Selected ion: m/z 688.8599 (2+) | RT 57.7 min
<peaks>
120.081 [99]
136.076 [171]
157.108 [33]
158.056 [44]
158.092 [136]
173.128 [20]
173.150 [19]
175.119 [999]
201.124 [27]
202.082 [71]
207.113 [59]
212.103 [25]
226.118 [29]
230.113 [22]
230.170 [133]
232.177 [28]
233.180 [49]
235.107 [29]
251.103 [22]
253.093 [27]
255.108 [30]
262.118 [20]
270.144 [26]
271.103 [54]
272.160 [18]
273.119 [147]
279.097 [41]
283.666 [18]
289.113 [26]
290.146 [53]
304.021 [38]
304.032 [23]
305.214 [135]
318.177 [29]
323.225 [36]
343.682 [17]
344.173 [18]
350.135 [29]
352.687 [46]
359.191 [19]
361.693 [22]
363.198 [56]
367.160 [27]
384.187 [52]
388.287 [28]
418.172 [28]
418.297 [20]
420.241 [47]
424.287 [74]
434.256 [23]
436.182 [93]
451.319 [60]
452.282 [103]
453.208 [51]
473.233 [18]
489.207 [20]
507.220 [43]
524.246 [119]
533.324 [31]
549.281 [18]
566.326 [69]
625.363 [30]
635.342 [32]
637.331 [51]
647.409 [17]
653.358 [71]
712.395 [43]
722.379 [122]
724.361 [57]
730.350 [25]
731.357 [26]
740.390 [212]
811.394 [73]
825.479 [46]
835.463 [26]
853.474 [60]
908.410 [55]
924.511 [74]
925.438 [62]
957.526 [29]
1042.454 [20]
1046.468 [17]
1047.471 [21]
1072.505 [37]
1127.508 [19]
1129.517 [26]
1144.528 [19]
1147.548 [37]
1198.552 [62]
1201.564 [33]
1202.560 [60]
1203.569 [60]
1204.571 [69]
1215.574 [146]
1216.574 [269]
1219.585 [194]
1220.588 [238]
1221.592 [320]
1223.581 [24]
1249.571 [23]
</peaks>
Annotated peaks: y1 = 175.119; y2 = 290.146; y3 = 453.208; y4 = 524.246; y5 = 637.331; y6 = 724.361; y7 = 811.394; y8 = 925.438; b1 = 452.282; b2 = 566.326; b3 = 653.358; b4 = 740.390; b5 = 853.474; b6 = 924.511; y1-H2O = 157.108; y1-NH3 = 158.092; y2-NH3 = 273.119; y3-NH3 = 436.182; y4-NH3 = 507.220; y8-NH3 = 908.410; b3-H2O = 635.342; b4-H2O = 722.379; b5-H2O = 835.463; a1 = 424.287; a3 = 625.363; a4 = 712.395; a5 = 825.479; internal SI-CO = 173.128; internal SI = 201.124; internal NS = 202.082; internal AY-CO = 207.113; internal AY = 235.107; internal YD-CO = 251.103; internal NSS-H2O = 271.103; internal SIA = 272.160; internal YD = 279.097; internal NSS = 289.113; internal AYD = 350.135; internal SSIA = 359.191; imm. F = 120.081; imm. Y = 136.076; tag ion = 305.214
Proposed peptide: (+304.21)-FNSSIAYDR (very high, 99%)
Elemental formula: C55[13C]7H94N14[15N]2O19 | Calculated mass: 1375.7057 Da | Precursor error: -0.3 ppm | Bonds covered: 8 of 8 | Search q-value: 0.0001 | From protein: Argininosuccinate lyase (Asl, P20673) | Residues: 24-32 | Organism: Rattus norvegicus | Neutral mass: 1375.705 Da | Order not fixed by the main ion series: none

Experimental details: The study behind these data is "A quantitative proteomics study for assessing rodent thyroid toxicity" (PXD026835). The material is from Rattus norvegicus. Sample conditions: strain: Wistar (RjHan:WI), male; material: liver; fraction: 2. Enzyme: trypsin. Run on Q Exactive HF, fragmented with HCD.